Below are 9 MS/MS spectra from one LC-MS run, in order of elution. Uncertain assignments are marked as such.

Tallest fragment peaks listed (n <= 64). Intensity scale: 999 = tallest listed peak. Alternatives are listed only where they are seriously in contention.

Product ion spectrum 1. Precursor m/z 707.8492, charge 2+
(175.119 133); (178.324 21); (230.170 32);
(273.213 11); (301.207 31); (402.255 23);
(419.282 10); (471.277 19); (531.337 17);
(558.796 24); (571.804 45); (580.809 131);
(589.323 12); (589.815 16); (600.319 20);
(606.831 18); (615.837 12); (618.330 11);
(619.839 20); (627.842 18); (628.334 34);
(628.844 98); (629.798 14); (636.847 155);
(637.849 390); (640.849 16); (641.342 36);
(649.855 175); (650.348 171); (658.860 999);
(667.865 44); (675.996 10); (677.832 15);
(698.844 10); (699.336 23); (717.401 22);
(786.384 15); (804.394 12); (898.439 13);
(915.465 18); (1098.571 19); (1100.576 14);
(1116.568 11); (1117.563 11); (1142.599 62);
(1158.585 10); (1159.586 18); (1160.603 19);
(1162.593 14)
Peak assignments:
y1 +R	175.12
b1 +[TMT6plex]-A	301.21
b2 +T	402.26
b4 +SE	618.33
b6 +GE	804.39
y8-H3PO4	915.47
b3-H2O	471.28
b4-H2O	600.32
b6-H2O	786.38
b9-H3PO4	1142.60
b9-H3PO4++	571.80
a1	273.21
parent-H3PO4++	658.86
parent-H2O++	698.84
parent-NH3++	699.34
tag ion	230.17
Top hit: [TMT6plex]-ATSEGES[Phospho]LRR (confidence 65%); alternatively [TMT6plex]-ATS[Phospho]EGESLRR (confidence 35%)
Positional isomers that this scan does not fully resolve.
From protein: Striated muscle-specific serine/threonine-protein kinase (Speg, Q62407)

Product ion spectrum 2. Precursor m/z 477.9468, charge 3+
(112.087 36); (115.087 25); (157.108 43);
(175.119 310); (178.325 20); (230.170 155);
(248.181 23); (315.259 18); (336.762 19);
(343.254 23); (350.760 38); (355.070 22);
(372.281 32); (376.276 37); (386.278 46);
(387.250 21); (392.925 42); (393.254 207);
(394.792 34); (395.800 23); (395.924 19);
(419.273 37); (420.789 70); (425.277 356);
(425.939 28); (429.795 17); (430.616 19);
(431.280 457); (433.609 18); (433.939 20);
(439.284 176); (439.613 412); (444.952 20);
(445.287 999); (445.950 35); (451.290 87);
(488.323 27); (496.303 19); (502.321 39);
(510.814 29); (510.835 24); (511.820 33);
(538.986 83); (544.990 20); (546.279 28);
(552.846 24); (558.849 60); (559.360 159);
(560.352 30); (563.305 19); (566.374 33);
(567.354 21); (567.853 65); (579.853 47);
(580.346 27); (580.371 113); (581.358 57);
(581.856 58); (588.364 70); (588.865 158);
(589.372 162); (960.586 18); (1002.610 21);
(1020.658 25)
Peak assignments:
y1 +R	175.12
b1 +[TMT6plex]-L	343.25
b2++ +K[TMT6plex]	350.76
b3++ +A	386.28
y1-H2O	157.11
y4-H3PO4	563.31
y6-H3PO4++	496.30
b4-H3PO4++	420.79
b5-H3PO4++	502.32
b6-H3PO4++	580.37
a1	315.26
parent-H3PO4+++	445.29
R-NH3 immonium	112.09
tag ion	230.17
Top hit: [TMT6plex]-LK[TMT6plex]AS[Phospho]YRR (confidence 95%)
Modifications: a TMT 6/10/11-plex tag on the N-terminus, a TMT 6/10/11-plex tag on K2 and phosphorylation on S4
Monoisotopic mass: 1430.8165 Da
From protein: Non-selective voltage-gated ion channel VDAC3 (Vdac3, Q60931)
Residues the ladder does not order: S4-R6

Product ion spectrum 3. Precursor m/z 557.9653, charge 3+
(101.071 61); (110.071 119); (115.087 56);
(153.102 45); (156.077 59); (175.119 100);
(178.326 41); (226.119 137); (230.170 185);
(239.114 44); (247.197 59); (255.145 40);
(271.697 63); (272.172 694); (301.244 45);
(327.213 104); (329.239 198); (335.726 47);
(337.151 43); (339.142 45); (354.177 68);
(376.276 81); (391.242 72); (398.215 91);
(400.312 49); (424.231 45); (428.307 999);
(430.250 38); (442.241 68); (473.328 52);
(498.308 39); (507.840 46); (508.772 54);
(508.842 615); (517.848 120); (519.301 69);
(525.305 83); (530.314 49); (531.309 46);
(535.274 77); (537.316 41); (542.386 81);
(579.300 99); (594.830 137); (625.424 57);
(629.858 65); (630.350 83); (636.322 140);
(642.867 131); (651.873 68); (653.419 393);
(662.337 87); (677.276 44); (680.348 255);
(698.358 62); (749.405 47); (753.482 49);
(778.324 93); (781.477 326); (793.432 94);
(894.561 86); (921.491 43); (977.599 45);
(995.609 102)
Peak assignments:
y1 +R	175.12
y2 +P	272.17
y5 +HTS[Phospho]	677.28
y5++	339.14
y6 +T	778.32
b1 +[TMT6plex]-V	329.24
b2 +V	428.31
b4 +PQ	653.42
b5 +Q	781.48
b6 +I	894.56
b7 +T	995.61
y2-NH3	255.15
y4-H3PO4	442.24
y5-H3PO4	579.30
y6-H3PO4	680.35
y7-H3PO4	793.43
y8-H3PO4	921.49
b7-H2O	977.60
b10-H3PO4++	651.87
a1	301.24
a2	400.31
a4	625.42
a5	753.48
parent-H3PO4+++	525.31
internal PQ	226.12
internal TH	239.11
internal PQQ	354.18
Q immonium	101.07
H immonium	110.07
tag ion	230.17
Top hit: [TMT6plex]-VVPQQITHTS[Phospho]PR (confidence 95%)
Modifications: a TMT 6/10/11-plex tag on the N-terminus and phosphorylation on S10
Monoisotopic mass: 1670.8708 Da
From protein: Histone deacetylase complex subunit SAP130 (Sap130, Q8BIH0)
Residues the ladder does not order: P3-Q4, H8-S10

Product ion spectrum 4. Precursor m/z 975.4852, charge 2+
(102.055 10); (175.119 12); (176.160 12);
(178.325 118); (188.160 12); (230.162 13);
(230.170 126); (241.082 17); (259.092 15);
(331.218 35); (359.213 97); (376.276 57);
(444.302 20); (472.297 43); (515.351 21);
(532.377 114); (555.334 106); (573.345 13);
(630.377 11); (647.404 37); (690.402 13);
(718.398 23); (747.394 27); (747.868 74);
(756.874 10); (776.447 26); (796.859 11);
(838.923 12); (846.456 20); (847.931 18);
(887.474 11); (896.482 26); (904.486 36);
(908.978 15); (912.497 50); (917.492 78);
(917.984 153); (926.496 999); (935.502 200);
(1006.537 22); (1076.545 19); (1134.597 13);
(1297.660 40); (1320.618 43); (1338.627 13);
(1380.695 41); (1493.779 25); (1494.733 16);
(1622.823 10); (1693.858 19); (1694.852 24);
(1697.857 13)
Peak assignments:
y1 +K[TMT6plex]	376.28
y2 +R	532.38
y3 +D	647.40
y4 +E	776.45
y6 +TE	1006.54
y7 +Q	1134.60
y8 +Y	1297.66
b1 +[TMT6plex]-E	359.21
b2 +L	472.30
y2-NH3	515.35
y3-NH3	630.38
y5-H2O	887.47
y9-H3PO4	1380.70
y10-H3PO4	1493.78
y10-H3PO4++	747.39
b3-H3PO4	555.33
b4-H3PO4	718.40
b5-H3PO4	846.46
b7-H3PO4	1076.55
b9-H3PO4	1320.62
a1	331.22
a2	444.30
parent-H3PO4++	926.50
internal EE-H2O	241.08
internal EE	259.09
E immonium	102.06
tag ion	230.17
Top hit: [TMT6plex]-ELT[Phospho]YQTEEDRK[TMT6plex] (confidence 99%)
Modifications: a TMT 6/10/11-plex tag on the N-terminus, phosphorylation on T3 and a TMT 6/10/11-plex tag on K11
Monoisotopic mass: 1948.9549 Da
Residues the ladder does not order: T6-E7

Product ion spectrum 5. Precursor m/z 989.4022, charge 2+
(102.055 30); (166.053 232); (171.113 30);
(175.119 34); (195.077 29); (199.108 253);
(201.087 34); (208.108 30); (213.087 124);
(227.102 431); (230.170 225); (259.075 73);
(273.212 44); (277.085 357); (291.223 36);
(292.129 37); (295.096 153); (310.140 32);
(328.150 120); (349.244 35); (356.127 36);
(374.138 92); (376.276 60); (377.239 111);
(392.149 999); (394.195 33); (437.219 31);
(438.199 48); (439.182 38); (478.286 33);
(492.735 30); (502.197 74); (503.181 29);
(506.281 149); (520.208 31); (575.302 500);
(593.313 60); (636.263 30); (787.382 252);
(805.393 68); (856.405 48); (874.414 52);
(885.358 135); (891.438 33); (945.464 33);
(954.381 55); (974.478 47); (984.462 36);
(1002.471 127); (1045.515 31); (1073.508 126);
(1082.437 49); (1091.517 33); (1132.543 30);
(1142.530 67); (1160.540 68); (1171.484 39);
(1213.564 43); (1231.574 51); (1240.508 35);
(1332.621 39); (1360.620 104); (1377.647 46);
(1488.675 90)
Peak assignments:
y1 +M[Oxidation]	166.05
y2 +E	295.10
y3 +P	392.15
y4 +Q	520.21
b1 +[TMT6plex]-F	377.24
b2 +E	506.28
b5 +S[Phospho]PD	885.36
b8 +SQA	1171.48
y2-H2O	277.09
y3-CH4SO	328.15
y3-H2O	374.14
y4-H2O	502.20
y4-NH3	503.18
b3-H3PO4	575.30
b5-H3PO4	787.38
b6-H3PO4	874.41
b6-H2O	954.38
b7-H3PO4	1002.47
b7-H2O	1082.44
b8-H3PO4	1073.51
b9-H3PO4	1160.54
b9-H2O	1240.51
b10-H3PO4	1231.57
b11-H3PO4	1360.62
b12-H3PO4	1488.68
a1	349.24
a2	478.29
internal PE-CO	199.11
internal AE	201.09
internal PD	213.09
internal PE	227.10
E immonium	102.06
tag ion	230.17
Top hit: [TMT6plex]-FES[Phospho]PDSQASAEQPEM[Oxidation] (confidence 99%)
Modifications: a TMT 6/10/11-plex tag on the N-terminus, phosphorylation on S3 and oxidation on M15
Monoisotopic mass: 1976.7914 Da
From protein: Vacuolar protein sorting-associated protein 26A (Vps26a, P40336)
Residues the ladder does not order: S3-D5, S6-A8, S9-E11

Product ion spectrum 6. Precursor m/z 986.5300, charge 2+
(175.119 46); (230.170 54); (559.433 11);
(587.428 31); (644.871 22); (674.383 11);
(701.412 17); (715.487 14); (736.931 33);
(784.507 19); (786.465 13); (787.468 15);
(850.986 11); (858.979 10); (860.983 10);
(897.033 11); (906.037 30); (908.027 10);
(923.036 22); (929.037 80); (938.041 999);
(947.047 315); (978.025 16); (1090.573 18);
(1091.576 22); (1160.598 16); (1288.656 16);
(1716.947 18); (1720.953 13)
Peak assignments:
y1 +R	175.12
y6	674.38
y7 +I	787.47
y10 +SSE	1090.57
b1 +[TMT6plex]-K[TMT6plex]	587.43
b2 +Q	715.49
b3-H3PO4	784.51
a1	559.43
parent-NH3++	978.03
tag ion	230.17
y10 iso1	1091.58
Top hit: [TMT6plex]-K[TMT6plex]QS[Phospho]SSEISLAVER (confidence 90%)
Modifications: a TMT 6/10/11-plex tag on the N-terminus, a TMT 6/10/11-plex tag on K1 and phosphorylation on S3
Monoisotopic mass: 1971.0444 Da
From protein: Protein PRRC2A (Prrc2a, Q7TSC1)
Residues the ladder does not order: S4-E6, S8-E12

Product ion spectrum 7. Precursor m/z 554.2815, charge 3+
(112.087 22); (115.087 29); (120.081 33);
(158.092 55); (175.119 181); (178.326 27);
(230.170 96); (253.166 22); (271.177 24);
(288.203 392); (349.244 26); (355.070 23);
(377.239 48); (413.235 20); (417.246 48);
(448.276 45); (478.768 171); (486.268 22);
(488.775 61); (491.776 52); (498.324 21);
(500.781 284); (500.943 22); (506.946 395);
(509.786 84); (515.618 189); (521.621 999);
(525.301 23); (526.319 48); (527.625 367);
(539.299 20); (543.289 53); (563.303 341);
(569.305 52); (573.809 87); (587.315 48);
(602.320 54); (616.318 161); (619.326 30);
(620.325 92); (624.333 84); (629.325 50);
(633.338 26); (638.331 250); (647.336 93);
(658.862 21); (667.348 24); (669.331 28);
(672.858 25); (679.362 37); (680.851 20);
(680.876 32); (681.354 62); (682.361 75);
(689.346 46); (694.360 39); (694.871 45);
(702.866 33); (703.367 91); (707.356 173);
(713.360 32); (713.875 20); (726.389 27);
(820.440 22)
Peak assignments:
y1 +R	175.12
y2 +L	288.20
y3 +E	417.25
b1 +[TMT6plex]-F	377.24
b2 +A	448.28
b3 +D	563.30
b4 +G	620.33
b5 +S	707.36
b6 +I	820.44
b7++ +R	488.78
b8++ +T	539.30
y1-NH3	158.09
y2-NH3	271.18
y4-H3PO4	486.27
y5-H3PO4	587.32
y9-H3PO4++	500.78
b4-H2O	602.32
b5-H2O	689.35
b9-H3PO4++	573.81
b10-H3PO4++	638.33
b11-H3PO4++	694.87
a1	349.24
a5	679.36
parent-H3PO4+++	521.62
R-NH3 immonium	112.09
F immonium	120.08
tag ion	230.17
Top hit: [TMT6plex]-FADGSIRTS[Phospho]ELR (confidence 90%); alternatively [TMT6plex]-FADGSIRT[Phospho]SELR (confidence 5%)
Positional isomers that this scan does not fully resolve.
Modifications: a TMT 6/10/11-plex tag on the N-terminus and phosphorylation on S9
Monoisotopic mass: 1659.8184 Da
From protein: Succinate dehydrogenase [ubiquinone] flavoprotein subunit, mitochondrial (Sdha, Q8K2B3)
Residues the ladder does not order: none

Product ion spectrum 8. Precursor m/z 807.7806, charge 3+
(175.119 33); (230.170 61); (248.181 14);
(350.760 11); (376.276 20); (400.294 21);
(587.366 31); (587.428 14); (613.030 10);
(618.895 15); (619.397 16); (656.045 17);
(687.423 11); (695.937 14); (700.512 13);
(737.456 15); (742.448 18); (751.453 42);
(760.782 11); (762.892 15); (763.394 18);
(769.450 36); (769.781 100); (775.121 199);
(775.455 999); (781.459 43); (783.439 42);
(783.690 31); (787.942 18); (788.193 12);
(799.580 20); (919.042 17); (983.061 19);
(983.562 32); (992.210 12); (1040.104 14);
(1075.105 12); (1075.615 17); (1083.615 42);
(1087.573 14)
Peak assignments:
y1 +R	175.12
y9	1087.57
b1 +[TMT6plex]-K[TMT6plex]	587.43
b2 +L	700.51
b2++	350.76
b3 +V	799.58
b3++	400.29
y13-H3PO4++	762.89
b7-H3PO4++	618.90
b13-H3PO4++	983.06
parent-H3PO4+++	775.12
tag ion	230.17
b7-H3PO4++ iso1	619.40
y13-H3PO4++ iso1	763.39
b13-H3PO4++ iso1	983.56
Top hit: [TMT6plex]-K[TMT6plex]LVPS[Phospho]RDQTLQEELAR (confidence 90%)
Modifications: a TMT 6/10/11-plex tag on the N-terminus, a TMT 6/10/11-plex tag on K1 and phosphorylation on S5
Monoisotopic mass: 2420.3194 Da
From protein: Alpha-actinin-3 (Actn3, O88990)
Residues the ladder does not order: P4-D7, Q8-A15

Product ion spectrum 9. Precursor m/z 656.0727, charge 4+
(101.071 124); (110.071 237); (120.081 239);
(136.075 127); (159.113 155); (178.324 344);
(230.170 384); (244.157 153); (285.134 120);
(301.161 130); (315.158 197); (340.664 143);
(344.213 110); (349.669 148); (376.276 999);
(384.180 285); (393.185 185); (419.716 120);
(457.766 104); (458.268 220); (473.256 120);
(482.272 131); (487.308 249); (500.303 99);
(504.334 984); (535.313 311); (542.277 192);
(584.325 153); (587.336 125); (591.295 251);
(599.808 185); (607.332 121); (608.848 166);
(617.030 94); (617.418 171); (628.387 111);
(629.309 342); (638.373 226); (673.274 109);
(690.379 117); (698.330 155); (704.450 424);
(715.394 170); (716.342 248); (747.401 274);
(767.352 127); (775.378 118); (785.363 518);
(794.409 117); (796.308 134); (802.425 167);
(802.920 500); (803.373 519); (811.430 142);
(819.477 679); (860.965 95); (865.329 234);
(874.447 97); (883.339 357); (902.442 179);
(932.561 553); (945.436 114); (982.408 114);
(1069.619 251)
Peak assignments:
y1 +K[TMT6plex]	376.28
y2 +Q	504.33
y3 +L	617.42
y4 +S	704.45
y5 +D	819.48
y6 +L	932.56
y7 +H	1069.62
y7++	535.31
y8++ +F	608.85
y9++ +Y	690.38
y10++ +N	747.40
y11++ +Q	811.43
y12++ +V	860.97
b1 +[TMT6plex]-N	344.21
b2 +E	473.26
y2-NH3	487.31
y2-NH3++	244.16
y6-NH3++	458.27
y11-H2O++	802.43
y11-NH3++	802.92
b3-H3PO4	542.28
b4-H3PO4	629.31
b5-H3PO4	716.34
b5-H2O	796.31
b6-H3PO4	803.37
b6-H2O	883.34
b7-H3PO4	902.44
b7-H2O	982.41
internal FH	285.13
Q immonium	101.07
H immonium	110.07
F immonium	120.08
Y immonium	136.08
tag ion	230.17
Top hit: [TMT6plex]-NES[Phospho]SSSVQNYFHLDSLQK[TMT6plex] (confidence 95%); alternatively [TMT6plex]-NESS[Phospho]SSVQNYFHLDSLQK[TMT6plex] (confidence 5%)
Positional isomers that this scan does not fully resolve.
Modifications: a TMT 6/10/11-plex tag on the N-terminus, phosphorylation on S3 and a TMT 6/10/11-plex tag on K18
Monoisotopic mass: 2620.2576 Da
Residues the ladder does not order: S3-S6

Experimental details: Species of origin: Mus musculus. The sample: strain: C57BL/6J; material: quadriceps muscle; extract: TiO2 phosphopeptide enrichment (acetyl-lysine flow-through); sex: male; mixed groups: young, aged, aged + Corylin, pooled reference. Enzyme: trypsin. Mass spectrometer: Orbitrap Fusion Lumos.